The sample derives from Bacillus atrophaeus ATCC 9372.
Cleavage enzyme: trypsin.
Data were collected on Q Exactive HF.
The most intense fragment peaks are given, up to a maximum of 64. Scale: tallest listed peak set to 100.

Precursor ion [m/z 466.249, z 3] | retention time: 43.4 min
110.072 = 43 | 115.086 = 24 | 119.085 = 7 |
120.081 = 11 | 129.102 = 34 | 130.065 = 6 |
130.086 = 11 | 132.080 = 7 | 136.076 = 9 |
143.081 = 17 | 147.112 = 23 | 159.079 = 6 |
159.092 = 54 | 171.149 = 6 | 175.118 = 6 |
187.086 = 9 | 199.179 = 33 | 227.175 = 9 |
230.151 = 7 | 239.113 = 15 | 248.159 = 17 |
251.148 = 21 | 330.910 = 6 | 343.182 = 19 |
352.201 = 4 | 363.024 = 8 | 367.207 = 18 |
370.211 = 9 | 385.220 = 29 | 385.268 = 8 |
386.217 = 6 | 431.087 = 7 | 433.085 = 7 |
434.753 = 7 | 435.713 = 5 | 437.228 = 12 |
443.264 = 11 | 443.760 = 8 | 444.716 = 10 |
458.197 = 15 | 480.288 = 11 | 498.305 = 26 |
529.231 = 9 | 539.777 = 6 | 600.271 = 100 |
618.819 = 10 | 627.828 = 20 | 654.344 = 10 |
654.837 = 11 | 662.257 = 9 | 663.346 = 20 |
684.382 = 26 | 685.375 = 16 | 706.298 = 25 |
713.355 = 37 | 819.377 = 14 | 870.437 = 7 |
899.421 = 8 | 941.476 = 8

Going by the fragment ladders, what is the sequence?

The 3+ precursor at m/z 466.249 corresponds to a neutral mass of 1395.725 Da.

y series | from C-terminus | start H2O + H+ (19.018):
y1 147.112: +128.094 = K
y2 248.159: +101.047 = T
y3 385.220: +137.061 = H
y4 498.305: +113.085 = L/I
y5 684.382: +186.077 = W
From: last y ion; to: whole peptide (MH+); difference: 712.35 = a gap, left open

b ladder from the N-terminus, baseline proton = 1.007:
b2 143.081: +142.074 = a gap consistent with A + A
b? 600.271: +457.190 = a gap, left open
b? 713.355: +113.084 = L/I
b? 899.421: +186.066 = W

These steps get as far as <142.074><457.190>LWLHTK, leaving the gaps open. L stands for leucine or isoleucine, which have the same mass.

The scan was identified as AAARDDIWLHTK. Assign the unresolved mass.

AA accounts for the 142.074 gap (calc. 142.074).
ARDD accounts for the 457.190 gap (calc. 457.192).
Total: 1395.726 Da calculated, 1395.725 Da from the precursor.

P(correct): 99%
Peak assignments:
m/z 147.112: y1
m/z 248.159: y2
m/z 385.220: y3
m/z 498.305: y4
m/z 684.382: y5
m/z 627.828: y10²⁺
m/z 663.346: y11²⁺
m/z 143.081: b2
m/z 600.271: b6
m/z 713.355: b7
m/z 899.421: b8
m/z 129.102: y1-H2O
m/z 130.086: y1-NH3
m/z 230.151: y2-H2O
m/z 367.207: y3-H2O
m/z 480.288: y4-H2O
m/z 618.819: y10-H2O²⁺
m/z 654.344: y11-H2O²⁺
m/z 654.837: y11-NH3²⁺
m/z 115.086: a2
m/z 239.113: HT internal
m/z 251.148: LH internal
m/z 437.228: WLH internal
m/z 458.197: ARDD internal
m/z 110.072: imm H
m/z 159.092: imm W